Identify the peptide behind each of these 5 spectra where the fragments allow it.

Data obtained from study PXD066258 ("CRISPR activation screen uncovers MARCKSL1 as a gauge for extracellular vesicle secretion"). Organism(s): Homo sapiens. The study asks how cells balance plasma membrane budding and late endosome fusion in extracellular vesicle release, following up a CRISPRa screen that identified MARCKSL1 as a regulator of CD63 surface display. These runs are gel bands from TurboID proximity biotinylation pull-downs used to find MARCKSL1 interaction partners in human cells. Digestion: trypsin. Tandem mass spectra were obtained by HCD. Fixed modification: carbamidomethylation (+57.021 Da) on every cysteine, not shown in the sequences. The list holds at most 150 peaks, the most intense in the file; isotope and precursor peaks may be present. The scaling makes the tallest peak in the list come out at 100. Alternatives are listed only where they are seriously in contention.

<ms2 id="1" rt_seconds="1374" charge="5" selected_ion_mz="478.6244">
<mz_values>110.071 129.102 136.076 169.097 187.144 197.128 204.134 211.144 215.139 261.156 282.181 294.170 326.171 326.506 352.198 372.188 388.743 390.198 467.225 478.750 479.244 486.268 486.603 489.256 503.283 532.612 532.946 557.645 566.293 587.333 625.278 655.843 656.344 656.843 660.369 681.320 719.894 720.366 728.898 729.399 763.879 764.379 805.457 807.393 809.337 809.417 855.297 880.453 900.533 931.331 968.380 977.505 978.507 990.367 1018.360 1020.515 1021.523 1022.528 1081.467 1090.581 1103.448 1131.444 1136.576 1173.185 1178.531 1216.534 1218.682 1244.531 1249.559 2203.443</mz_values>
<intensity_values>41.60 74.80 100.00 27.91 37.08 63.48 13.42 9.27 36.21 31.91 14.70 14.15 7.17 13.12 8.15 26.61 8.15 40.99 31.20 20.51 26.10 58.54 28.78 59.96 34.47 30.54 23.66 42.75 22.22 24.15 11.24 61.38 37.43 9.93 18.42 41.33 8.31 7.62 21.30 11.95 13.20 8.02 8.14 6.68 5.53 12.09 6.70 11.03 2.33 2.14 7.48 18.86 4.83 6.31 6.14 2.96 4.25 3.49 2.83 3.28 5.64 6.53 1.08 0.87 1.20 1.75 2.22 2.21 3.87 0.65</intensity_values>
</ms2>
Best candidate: ERSDSGGSSSEPFDRHAPAMLR (tentative, 60%)
Fragment assignments:
- y5, 587.333
- y5^2, 294.170
- y11^2, 655.843
- y12^2, 720.366
- y13^2, 763.879
- y14^2, 807.393
- imm. H, 110.071
- y11^2 isotope, 656.344
- y11^2 2nd isotope, 656.843
- y13^2 isotope, 764.379

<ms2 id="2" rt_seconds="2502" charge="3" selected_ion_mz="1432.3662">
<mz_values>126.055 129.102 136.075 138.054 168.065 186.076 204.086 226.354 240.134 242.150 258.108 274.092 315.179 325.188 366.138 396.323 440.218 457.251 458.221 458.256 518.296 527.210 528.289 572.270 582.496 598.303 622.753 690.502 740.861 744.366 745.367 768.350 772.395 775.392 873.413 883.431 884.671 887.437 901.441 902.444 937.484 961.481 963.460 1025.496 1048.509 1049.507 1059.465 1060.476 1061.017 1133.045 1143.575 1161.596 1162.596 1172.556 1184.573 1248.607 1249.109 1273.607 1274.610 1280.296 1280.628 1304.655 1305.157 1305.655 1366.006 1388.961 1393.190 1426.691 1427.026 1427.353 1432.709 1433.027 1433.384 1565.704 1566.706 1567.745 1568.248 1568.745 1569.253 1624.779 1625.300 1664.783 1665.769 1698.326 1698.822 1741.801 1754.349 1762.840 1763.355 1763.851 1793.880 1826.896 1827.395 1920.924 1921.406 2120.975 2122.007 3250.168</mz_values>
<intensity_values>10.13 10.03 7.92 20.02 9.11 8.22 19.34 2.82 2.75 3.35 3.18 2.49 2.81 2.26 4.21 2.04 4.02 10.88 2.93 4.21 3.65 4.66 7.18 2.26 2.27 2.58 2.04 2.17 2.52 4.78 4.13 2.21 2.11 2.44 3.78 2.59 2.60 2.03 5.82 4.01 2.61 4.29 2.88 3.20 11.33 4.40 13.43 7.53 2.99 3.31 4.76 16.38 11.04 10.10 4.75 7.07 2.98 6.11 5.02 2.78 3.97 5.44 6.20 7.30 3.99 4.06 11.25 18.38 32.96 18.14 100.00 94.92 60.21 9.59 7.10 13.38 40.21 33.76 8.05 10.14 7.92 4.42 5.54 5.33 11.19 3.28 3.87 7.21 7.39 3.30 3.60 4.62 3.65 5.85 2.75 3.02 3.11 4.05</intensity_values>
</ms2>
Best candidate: EAGLSWKEFLPEGQDIGAFVAEQKVEYTLGEESEAPGQR (firm, 99%)
Modified residues: none
Calculated monoisotopic mass: 4294.0706 Da
Share of listed intensity explained: 43%
Protein's organism: Homo sapiens
Stretches of unproven order: E1-G3, L4-S5, W6-K7, P11-D15, I16-V20, Q23-K24, E26-Y27, G30-E31, S33-E34, P36-R39
Fragment assignments:
- y4, 457.251
- y5, 528.289
- y7, 744.366
- y8, 873.413
- y10, 1059.465
- y11, 1172.556
- y12, 1273.607
- y14, 1565.704
- y15, 1664.783
- y17, 1920.924
- y18^2, 1025.496
- y19, 2120.975
- y19^2, 1061.017
- y24^2, 1304.655
- y29^2, 1567.745
- b3, 258.108
- b5, 458.221
- b7, 772.395
- b8, 901.441
- b9, 1048.509
- b10, 1161.596
- b5-H2O, 440.218
- b8-H2O, 883.431
- b10-H2O, 1143.575
- precursor-NH3^3, 1426.691
- int AGL, 242.150
- int KEFL, 518.296
- int PEGQD, 527.210
- imm. Y, 136.075
- y4 isotope, 458.256
- y7 isotope, 745.367
- b8 isotope, 902.444
- b9 isotope, 1049.507
- y10 isotope, 1060.476
- b10 isotope, 1162.596
- y12 isotope, 1274.610
- y24^2 isotope, 1305.157
- y24^2 2nd isotope, 1305.655
- precursor-NH3^3 isotope, 1427.026
- precursor-NH3^3 2nd isotope, 1427.353
- y14 isotope, 1566.706
- y29^2 isotope, 1568.248
- y29^2 2nd isotope, 1568.745
- y29^2 3rd isotope, 1569.253

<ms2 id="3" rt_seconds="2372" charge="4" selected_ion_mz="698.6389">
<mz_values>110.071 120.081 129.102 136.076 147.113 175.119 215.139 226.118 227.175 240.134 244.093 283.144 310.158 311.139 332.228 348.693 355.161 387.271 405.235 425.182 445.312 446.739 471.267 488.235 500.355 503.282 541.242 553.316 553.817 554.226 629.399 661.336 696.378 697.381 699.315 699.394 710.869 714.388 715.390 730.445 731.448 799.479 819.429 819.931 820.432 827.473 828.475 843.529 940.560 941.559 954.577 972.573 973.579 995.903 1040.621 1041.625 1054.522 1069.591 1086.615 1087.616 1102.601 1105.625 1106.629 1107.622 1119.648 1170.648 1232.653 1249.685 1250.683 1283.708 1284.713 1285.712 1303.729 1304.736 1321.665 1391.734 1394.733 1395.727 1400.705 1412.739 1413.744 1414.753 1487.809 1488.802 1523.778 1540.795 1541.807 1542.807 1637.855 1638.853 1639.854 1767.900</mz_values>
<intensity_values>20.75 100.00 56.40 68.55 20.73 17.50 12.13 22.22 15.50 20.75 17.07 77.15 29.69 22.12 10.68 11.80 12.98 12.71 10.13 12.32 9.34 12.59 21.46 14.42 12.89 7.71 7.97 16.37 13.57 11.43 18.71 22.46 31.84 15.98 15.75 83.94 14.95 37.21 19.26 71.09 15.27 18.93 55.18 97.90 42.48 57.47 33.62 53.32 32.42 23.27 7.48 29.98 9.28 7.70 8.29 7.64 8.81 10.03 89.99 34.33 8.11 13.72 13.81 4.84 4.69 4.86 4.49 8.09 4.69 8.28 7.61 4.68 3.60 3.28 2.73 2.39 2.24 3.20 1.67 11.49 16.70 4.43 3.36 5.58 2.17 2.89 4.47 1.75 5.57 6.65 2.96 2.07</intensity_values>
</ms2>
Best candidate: RVTNVGSLLLTPQENESLFTFLGKK (firm, 99%)
Modified residues: none
Calculated monoisotopic mass: 2790.5280 Da
Share of listed intensity explained: 45%
Protein's organism: Homo sapiens
Stretches of unproven order: R1-N4, V5-S7, L10-T11, N15-E16, S17-F21, G23-K24
Fragment assignments:
- y1, 147.113
- y3, 332.228
- y4, 445.312
- y9, 1040.621
- y11, 1283.708
- y12, 1412.739
- y13, 1540.795
- y14, 1637.855
- y14^2, 819.429
- b4, 471.267
- b7, 714.388
- b8, 827.473
- b9, 940.560
- y1-H2O, 129.102
- y12-H2O, 1394.733
- y13-NH3, 1523.778
- y20-H2O^2, 1102.601
- b2-NH3^2, 120.081
- b7-H2O, 696.378
- b7-H2O^2, 348.693
- b8-H2O^2, 405.235
- a8, 799.479
- int PQE, 355.161
- b7-H2O isotope, 697.381
- b7 isotope, 715.390
- y14^2 isotope, 819.931
- y14^2 2nd isotope, 820.432
- b8 isotope, 828.475
- b9 isotope, 941.559
- y9 isotope, 1041.625
- y11 isotope, 1284.713
- y11 2nd isotope, 1285.712
- y12-H2O isotope, 1395.727
- y12 isotope, 1413.744
- y12 2nd isotope, 1414.753
- y13 isotope, 1541.807
- y13 2nd isotope, 1542.807
- y14 isotope, 1638.853
- y14 2nd isotope, 1639.854

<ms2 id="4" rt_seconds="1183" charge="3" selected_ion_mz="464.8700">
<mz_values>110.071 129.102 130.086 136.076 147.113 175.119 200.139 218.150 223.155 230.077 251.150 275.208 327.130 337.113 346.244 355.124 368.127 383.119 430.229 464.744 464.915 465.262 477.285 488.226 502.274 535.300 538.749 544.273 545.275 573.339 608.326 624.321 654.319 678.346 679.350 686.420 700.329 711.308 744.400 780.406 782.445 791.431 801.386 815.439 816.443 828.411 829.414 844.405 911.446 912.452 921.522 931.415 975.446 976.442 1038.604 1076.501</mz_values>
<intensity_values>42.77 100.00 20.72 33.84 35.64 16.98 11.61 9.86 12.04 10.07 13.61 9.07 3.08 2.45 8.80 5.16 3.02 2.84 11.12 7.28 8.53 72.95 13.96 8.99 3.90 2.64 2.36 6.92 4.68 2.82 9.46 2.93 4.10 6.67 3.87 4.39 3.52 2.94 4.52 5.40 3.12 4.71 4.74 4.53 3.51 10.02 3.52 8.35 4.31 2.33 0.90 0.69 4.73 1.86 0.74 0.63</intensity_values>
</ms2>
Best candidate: DNSTM[Oxidation]GYMMAKK (fair, 70%); else DNSTMGYM[Oxidation]MAKK (speculative, 25%)
The site of the modification is ambiguous.
Fragment assignments (first sequence):
- y1, 147.113
- y2, 275.208
- y3, 346.244
- y4, 477.285
- y5, 608.326
- y7, 828.411
- y8, 975.446
- y8^2, 488.226
- y9, 1076.501
- y9^2, 538.749
- b2, 230.077
- y1-H2O, 129.102
- y1-NH3, 130.086
- y8-CH4SO, 911.446
- int M[Oxidation]GY, 368.127
- imm. Y, 136.076
- y7 isotope, 829.414
- y8-CH4SO isotope, 912.452
- y8 isotope, 976.442

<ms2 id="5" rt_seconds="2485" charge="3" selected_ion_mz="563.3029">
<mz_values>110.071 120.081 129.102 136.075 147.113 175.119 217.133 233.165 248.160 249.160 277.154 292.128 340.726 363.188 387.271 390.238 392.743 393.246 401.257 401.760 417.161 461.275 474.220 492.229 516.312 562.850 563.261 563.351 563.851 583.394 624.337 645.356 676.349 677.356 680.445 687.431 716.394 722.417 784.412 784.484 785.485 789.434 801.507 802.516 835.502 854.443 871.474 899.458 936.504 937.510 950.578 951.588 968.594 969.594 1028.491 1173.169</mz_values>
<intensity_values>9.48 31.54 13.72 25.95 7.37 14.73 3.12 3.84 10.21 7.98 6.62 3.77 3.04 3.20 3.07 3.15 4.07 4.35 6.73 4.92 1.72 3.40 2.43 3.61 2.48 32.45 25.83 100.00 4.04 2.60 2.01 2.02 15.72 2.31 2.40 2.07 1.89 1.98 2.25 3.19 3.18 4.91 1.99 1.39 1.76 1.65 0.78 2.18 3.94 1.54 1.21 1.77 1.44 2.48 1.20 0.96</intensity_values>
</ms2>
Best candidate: LYIAYQFLLAEDTK (firm, 99%)
Modified residues: none
Calculated monoisotopic mass: 1686.8869 Da
Share of listed intensity explained: 38%
Protein's organism: Homo sapiens
Stretches of unproven order: L1-Y2, L9-A10
Fragment assignments:
- y1, 147.113
- y2, 248.160
- y3, 363.188
- y4, 492.229
- y6, 676.349
- y7, 789.434
- y8, 936.504
- b2, 277.154
- b3, 390.238
- b4, 461.275
- b5, 624.337
- b7, 899.458
- y1-H2O, 129.102
- y4-H2O, 474.220
- a2, 249.160
- a7, 871.474
- int YQ, 292.128
- int AEDT, 417.161
- imm. F, 120.081
- imm. Y, 136.075
- y6 isotope, 677.356
- y8 isotope, 937.510